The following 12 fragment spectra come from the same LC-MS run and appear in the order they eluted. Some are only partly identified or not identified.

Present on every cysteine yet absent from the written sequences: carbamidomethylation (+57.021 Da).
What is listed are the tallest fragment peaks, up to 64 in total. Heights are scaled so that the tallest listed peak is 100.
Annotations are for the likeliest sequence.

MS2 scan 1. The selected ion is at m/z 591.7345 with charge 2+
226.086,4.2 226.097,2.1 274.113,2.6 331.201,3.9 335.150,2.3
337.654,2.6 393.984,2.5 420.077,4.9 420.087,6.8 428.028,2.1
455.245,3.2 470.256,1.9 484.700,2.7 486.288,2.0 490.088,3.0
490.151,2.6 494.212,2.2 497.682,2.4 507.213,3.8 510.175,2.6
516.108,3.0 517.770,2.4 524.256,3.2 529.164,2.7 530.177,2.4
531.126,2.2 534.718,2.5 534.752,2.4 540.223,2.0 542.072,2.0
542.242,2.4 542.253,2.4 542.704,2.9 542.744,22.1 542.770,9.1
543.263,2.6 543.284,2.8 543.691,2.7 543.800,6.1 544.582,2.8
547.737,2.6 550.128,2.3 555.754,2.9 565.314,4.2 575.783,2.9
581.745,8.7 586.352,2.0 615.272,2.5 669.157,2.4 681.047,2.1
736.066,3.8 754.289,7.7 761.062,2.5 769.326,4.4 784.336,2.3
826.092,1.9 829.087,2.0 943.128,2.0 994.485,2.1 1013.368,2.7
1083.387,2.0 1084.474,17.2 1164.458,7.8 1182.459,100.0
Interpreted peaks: 1182.459 precursor, 542.744 precursor-H3PO4²⁺, 754.289 b(6)-H3PO4, 769.326 y(6), 331.201 y(3), 529.164 b(4), 510.175 b(8)-NH3²⁺, 497.682 y(7)-H2O²⁺, 1083.387 y(8)
Best hit: VAY[Phospho]DRS[Phospho]PSK (confidence 85%); VAY[Phospho]DRSPS[Phospho]K (confidence 5%)
Share of listed intensity explained: 44%; Organism: Homo sapiens; Stretches of unproven order: A2-Y3, R5-S6, P7-K9

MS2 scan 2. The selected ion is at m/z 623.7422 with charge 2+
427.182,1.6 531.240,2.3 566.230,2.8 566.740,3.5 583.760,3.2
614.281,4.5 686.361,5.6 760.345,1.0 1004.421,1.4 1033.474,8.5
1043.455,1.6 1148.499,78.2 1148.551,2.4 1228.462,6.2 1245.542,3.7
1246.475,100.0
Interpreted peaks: 1246.475 precursor, 1033.474 y(8)-H3PO4, 686.361 y(5), 566.230 y(8)²⁺, 427.182 y(6)²⁺
Best hit: DYDS[Phospho]PERER (confidence 90%)
Share of listed intensity explained: 52%; Organism: Homo sapiens; Stretches of unproven order: Y2-D3, P5-R9

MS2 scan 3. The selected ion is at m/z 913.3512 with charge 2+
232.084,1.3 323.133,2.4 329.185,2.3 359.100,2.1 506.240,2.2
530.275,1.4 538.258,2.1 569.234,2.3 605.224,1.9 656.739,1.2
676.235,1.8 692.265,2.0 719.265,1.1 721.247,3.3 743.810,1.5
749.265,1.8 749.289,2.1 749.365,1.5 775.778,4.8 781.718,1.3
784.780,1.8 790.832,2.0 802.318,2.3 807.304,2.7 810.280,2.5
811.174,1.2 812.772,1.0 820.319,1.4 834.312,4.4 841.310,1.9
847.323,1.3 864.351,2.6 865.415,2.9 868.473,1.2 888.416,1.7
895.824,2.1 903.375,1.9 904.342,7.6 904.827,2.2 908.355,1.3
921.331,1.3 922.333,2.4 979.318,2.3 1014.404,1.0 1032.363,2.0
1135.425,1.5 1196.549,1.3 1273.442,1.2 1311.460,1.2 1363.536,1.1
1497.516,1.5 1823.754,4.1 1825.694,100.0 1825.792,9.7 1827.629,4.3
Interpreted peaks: 1825.694 precursor, 904.342 precursor-H2O²⁺, 775.778 y(14)-H2O²⁺, 834.312 y(15)²⁺, 864.351 precursor-H3PO4²⁺, 329.185 b(4), 802.318 y(15)-CH4SO²⁺, 904.827 precursor-NH3²⁺, 692.265 y(6), 1032.363 y(9)-NH3, 605.224 y(5), 749.265 y(13)²⁺, 784.780 y(14)²⁺, 1497.516 y(13), 921.331 y(8), 1311.460 y(11)
Best hit: TGVAGEDM[Oxidation]QDNSGTY[Phospho]GK (confidence 90%)
Share of listed intensity explained: 63%; Organism: Homo sapiens; Stretches of unproven order: T1-G2, G5-E6, D7-Q9, D10-N11, G13-K17

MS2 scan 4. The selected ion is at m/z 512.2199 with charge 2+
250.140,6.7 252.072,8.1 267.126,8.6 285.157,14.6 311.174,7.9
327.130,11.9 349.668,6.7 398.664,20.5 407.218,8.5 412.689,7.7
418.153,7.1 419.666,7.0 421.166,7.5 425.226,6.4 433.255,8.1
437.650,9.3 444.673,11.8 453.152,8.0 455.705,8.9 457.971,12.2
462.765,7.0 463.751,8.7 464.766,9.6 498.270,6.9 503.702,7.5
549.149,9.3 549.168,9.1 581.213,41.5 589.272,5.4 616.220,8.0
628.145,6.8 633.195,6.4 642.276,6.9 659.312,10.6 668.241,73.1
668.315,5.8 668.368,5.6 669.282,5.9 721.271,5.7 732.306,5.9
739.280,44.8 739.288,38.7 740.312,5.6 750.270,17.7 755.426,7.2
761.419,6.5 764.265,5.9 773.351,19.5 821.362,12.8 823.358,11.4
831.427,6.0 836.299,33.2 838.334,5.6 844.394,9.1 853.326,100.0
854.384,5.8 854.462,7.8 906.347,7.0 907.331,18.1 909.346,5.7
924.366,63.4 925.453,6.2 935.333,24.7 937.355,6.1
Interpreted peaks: 853.326 y(6), 668.241 y(4), 924.366 y(7), 739.280 y(5), 581.213 y(3), 836.299 y(6)-NH3, 907.331 y(7)-NH3, 285.157 b(3), 503.702 precursor-NH3²⁺, 418.153 y(2), 906.347 y(7)-H2O, 721.271 y(5)-H2O, 589.272 b(6)-NH3
Best hit: VANASYY[Phospho]R (confidence 85%); VANASY[Phospho]YR (confidence 10%)
Share of listed intensity explained: 47%; Organism: Homo sapiens; Stretches of unproven order: Y7-R8

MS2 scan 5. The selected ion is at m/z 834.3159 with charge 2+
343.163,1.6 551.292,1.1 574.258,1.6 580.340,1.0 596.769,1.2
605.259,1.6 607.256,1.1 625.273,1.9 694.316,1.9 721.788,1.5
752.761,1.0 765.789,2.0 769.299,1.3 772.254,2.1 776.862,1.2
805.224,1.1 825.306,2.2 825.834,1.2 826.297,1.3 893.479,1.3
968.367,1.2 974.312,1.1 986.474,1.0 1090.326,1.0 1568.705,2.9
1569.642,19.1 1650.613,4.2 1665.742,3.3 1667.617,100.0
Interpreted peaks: 1667.617 precursor, 825.306 precursor-H2O²⁺, 772.254 y(6), 765.789 y(13)²⁺, 694.316 b(6), 605.259 y(5), 974.312 y(8)
Best hit: HNDIVDSDS[Phospho]DAEDR (confidence 85%); HNDIVDS[Phospho]DSDAEDR (confidence 5%)
Share of listed intensity explained: 68%; Organism: Homo sapiens; Stretches of unproven order: N2-D6, S7-D8, D10-R14

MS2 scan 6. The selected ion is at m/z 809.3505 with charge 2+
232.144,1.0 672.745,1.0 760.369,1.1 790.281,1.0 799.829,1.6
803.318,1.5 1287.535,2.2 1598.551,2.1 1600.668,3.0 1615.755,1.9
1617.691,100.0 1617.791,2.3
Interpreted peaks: 1617.691 precursor, 803.318 y(6), 760.369 precursor-H3PO4²⁺, 232.144 y(2)
Best hit: TEEGPTLSY[Phospho]GRDGR (confidence 55%); other (confidence 45%)

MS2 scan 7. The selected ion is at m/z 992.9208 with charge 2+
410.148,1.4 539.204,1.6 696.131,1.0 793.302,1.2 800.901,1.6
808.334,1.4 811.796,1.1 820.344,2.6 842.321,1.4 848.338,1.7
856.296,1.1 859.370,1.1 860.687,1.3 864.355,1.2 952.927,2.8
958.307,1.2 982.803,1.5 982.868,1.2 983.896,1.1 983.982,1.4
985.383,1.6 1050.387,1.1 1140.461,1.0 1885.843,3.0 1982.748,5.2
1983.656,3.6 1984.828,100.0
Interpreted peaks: none made
Best hit: unidentified

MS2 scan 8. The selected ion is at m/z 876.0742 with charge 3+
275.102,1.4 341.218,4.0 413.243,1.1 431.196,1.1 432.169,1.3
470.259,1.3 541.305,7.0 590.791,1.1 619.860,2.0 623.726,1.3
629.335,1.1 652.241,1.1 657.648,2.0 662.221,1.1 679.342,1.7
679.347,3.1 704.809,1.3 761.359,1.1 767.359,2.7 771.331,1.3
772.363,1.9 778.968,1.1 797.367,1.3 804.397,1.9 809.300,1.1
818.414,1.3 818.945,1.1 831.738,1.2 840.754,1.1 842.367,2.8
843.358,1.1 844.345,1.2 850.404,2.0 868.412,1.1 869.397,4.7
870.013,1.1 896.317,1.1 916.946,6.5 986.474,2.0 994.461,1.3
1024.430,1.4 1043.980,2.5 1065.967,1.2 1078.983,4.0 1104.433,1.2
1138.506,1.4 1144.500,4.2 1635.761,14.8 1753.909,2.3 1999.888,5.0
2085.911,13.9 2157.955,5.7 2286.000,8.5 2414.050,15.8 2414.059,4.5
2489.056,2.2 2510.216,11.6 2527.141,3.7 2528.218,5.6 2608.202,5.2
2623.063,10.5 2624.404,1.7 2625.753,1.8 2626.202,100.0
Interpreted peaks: 2626.202 precursor, 2414.050 y(21), 1635.761 y(14), 2085.911 y(18), 2286.000 y(20), 541.305 b(5), 341.218 b(3), 1078.983 y(19)²⁺, 2527.141 y(22), 994.461 y(18)-H3PO4²⁺, 470.259 b(4), 590.791 y(10)²⁺
Best hit: VLQEASS[Phospho]PVPQETNSNTDNKPYK (confidence 75%); VLQEAS[Phospho]SPVPQETNSNTDNKPYK (confidence 15%)
Organism: Homo sapiens

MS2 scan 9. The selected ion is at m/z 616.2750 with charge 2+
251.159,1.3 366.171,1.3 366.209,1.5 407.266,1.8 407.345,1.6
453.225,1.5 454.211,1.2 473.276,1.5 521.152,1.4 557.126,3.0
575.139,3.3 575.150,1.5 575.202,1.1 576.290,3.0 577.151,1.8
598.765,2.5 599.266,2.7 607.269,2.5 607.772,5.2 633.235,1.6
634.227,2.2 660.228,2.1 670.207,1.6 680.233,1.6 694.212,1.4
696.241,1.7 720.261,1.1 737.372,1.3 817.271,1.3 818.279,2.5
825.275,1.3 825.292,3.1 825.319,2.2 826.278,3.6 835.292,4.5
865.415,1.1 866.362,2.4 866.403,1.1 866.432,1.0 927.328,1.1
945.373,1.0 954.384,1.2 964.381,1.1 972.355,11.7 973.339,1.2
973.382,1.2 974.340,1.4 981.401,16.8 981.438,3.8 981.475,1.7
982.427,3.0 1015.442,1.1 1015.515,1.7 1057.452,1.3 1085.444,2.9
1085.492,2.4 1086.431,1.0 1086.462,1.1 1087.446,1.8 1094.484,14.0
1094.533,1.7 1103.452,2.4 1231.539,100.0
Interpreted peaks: 1231.539 precursor, 981.401 y(7), 1094.484 y(8), 972.355 b(7), 607.772 precursor-NH3²⁺, 575.139 DSY[Phospho]E internal, 1085.444 b(8), 607.269 precursor-H2O²⁺, 866.362 y(6), 407.266 y(3), 696.241 b(5), 633.235 Y[Phospho]EFL internal, 825.275 b(6), 964.381 y(7)-NH3
Best hit: HLDSY[Phospho]EFLK (confidence 99%)
Share of listed intensity explained: 65%; Organism: Homo sapiens; Stretches of unproven order: S4-Y5

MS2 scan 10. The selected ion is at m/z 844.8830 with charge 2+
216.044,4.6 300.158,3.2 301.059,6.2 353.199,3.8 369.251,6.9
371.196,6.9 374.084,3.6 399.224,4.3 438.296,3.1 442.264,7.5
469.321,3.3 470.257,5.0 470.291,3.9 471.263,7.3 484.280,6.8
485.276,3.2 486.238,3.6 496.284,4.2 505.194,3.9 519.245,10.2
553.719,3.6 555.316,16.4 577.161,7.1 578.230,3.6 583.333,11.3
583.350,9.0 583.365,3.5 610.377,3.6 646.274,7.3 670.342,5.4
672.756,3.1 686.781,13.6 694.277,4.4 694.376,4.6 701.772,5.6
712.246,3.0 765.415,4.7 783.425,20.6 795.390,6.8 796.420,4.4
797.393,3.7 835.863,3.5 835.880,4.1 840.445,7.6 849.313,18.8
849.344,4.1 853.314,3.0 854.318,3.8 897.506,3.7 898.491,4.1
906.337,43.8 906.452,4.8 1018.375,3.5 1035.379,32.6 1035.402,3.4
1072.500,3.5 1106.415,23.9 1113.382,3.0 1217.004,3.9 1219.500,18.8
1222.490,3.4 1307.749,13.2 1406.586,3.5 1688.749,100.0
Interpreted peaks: 1688.749 precursor, 906.337 y(8), 1035.379 y(9), 1106.415 y(10), 783.425 b(8), 1219.500 y(11), 849.313 y(7), 583.350 b(6), 840.445 b(9), 442.264 a(5), 371.196 DALA internal, 470.257 b(5), 765.415 b(8)-H2O, 216.044 imm. Y(ph), 694.277 y(13)-H2O²⁺, 399.224 b(4), 835.880 precursor-H2O²⁺, 300.158 DAL internal
Best hit: LAVDALAEGGSEAY[Phospho]SR (confidence 90%)
Share of listed intensity explained: 57%; Organism: Homo sapiens; Stretches of unproven order: L1-D4, G10-R16

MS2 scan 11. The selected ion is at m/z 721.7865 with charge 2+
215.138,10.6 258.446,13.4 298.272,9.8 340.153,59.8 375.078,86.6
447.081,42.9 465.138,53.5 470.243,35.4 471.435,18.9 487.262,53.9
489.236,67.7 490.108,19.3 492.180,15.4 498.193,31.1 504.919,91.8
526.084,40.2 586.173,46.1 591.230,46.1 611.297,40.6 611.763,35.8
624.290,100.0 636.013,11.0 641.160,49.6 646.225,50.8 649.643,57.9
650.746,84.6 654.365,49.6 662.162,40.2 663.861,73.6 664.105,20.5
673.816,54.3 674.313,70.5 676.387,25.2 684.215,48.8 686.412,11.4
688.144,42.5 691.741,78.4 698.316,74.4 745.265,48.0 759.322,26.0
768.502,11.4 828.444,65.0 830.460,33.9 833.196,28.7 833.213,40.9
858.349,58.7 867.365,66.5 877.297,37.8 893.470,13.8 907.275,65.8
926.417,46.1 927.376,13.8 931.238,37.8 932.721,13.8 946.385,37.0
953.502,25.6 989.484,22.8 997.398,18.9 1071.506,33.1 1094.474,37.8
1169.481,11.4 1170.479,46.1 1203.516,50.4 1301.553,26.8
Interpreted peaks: 650.746 y(10)²⁺, 698.316 y(6), 828.444 y(8)-H3PO4, 858.349 b(7), 745.265 b(6), 926.417 y(8), 498.193 y(4), 927.376 b(8)-H2O
Best hit: AAMY[Phospho]DIISS[Phospho]PSK (confidence 75%); AAMY[Phospho]DIISSPS[Phospho]K (confidence 15%)
Organism: Homo sapiens

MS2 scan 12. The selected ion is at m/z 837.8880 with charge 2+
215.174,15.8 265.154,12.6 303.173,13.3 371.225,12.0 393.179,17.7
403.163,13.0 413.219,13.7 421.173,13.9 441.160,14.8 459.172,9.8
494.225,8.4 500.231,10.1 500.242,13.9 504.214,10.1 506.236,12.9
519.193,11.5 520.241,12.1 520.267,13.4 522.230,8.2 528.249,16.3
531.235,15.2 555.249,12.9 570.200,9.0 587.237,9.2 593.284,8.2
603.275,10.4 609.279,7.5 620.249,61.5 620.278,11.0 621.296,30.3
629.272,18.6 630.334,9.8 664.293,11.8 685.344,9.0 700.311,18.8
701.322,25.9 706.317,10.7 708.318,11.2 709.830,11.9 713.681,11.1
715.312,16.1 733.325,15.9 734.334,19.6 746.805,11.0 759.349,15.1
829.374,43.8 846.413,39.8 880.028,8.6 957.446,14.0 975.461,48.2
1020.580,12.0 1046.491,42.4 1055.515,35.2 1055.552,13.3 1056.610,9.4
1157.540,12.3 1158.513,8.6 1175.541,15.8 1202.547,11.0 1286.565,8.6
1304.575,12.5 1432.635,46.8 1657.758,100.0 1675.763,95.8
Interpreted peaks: 620.249 y(4), 975.461 y(7), 1432.635 y(11), 829.374 precursor-NH3²⁺, 1046.491 y(8), 846.413 y(6), 1055.515 b(9), 700.311 b(6), 629.272 b(5), 715.312 y(5)-H2O, 733.325 y(5), 1175.541 y(9), 957.446 y(7)-H2O, 1304.575 y(10), 1157.540 y(9)-H2O, 519.193 y(3), 708.318 y(11)-NH3²⁺, 500.231 b(4), 459.172 EEAE internal, 1286.565 y(10)-H2O, 1158.513 y(9)-NH3
Best hit: LEQEEAELLTY[Phospho]TR (confidence 99%)
Share of listed intensity explained: 41%; Organism: Homo sapiens; Stretches of unproven order: L1-E2, Y11-R13

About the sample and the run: Species sampled: Homo sapiens. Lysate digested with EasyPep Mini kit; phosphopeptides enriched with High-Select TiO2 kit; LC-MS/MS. Recorded for this sample: strain: HEK293T; material: cell lysate; extract: TiO2 phosphopeptide enrichment. The sample was digested using trypsin.